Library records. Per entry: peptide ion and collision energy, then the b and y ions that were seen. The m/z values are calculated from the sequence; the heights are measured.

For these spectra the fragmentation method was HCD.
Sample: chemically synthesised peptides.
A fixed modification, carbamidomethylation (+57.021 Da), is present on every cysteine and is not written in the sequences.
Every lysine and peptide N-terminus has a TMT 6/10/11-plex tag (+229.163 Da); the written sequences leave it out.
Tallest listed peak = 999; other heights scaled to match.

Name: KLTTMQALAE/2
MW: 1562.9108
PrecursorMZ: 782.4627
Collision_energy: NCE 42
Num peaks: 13
148.060 150 y1
219.098 130 y2
517.328 539 b5++
581.357 999 b6++
587.428 210 b1
616.875 190 b7++
673.418 10 b8++
700.512 80 b2
801.560 80 b3
902.608 110 b4
1033.648 100 b5
1161.707 70 b6
1232.744 20 b7

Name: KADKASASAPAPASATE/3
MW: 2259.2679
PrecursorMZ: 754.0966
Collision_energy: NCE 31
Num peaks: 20
148.060 130 y1
249.108 569 y2
320.145 40 y3
387.250 40 b3++
407.177 40 y4
565.879 10 b4++
575.267 360 y6
587.428 10 b1
601.397 20 b5++
644.913 30 b6++
680.432 60 b7++
723.948 140 b8++
743.357 60 y8
759.466 500 b9++
773.492 40 b3
807.993 60 b10++
843.511 999 b11++
927.556 130 b13++
971.072 80 b14++
1006.591 70 b15++

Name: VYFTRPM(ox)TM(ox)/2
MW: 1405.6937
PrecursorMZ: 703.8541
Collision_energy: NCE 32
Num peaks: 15
166.053 101 y1
267.101 146 y2
329.239 842 b1
448.763 505 b5++
492.302 427 b2
497.290 34 b6++
511.189 146 y4
570.807 45 b7++
621.331 112 b8++
639.370 999 b3
740.418 303 b4
768.338 45 y6
896.519 168 b5
915.406 112 y7
1078.470 236 y8